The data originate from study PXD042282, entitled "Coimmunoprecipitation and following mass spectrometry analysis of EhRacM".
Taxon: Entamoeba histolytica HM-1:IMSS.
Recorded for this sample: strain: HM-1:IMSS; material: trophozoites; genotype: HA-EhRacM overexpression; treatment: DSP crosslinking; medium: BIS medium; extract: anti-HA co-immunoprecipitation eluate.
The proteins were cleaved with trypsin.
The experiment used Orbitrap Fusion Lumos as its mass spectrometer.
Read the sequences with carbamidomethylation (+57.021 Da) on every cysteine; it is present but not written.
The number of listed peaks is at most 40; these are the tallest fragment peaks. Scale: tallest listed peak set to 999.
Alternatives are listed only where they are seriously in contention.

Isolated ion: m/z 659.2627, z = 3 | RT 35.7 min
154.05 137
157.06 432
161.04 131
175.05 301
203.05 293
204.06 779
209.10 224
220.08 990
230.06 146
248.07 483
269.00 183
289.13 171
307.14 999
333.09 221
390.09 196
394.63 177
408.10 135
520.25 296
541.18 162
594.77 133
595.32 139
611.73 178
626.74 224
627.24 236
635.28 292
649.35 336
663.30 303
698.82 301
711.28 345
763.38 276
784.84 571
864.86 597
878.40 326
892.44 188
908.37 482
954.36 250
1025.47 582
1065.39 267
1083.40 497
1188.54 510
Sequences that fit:
1) CSCGDAHYFDKDNVCK 99%
Error: +0.2 ppm | Explained intensity: 62% | Bonds covered: 12 of 15 | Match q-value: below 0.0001 | From protein: EGF-like domain-containing protein (EHI_006980, A0A8U0WPN4) | Location: 540-555 | Stretches of unproven order: G4-D5, N13-V14, C15-K16
Assigned peaks: y2 307.14; a2 220.08; y14++ 864.86; y8 1025.47; y13++ 784.84; y9 1188.54; b2 248.07; y15++ 908.37; y7 878.40; y10++ 663.30; y11++ 698.82; y4 520.25; y5 635.28; y6 763.38; internal AH 209.10; internal CGD 333.09; b3-H2O 390.09; b7++ 394.63; y2-H2O 289.13; b2-H2O 230.06; b3 408.10; y9++ 594.77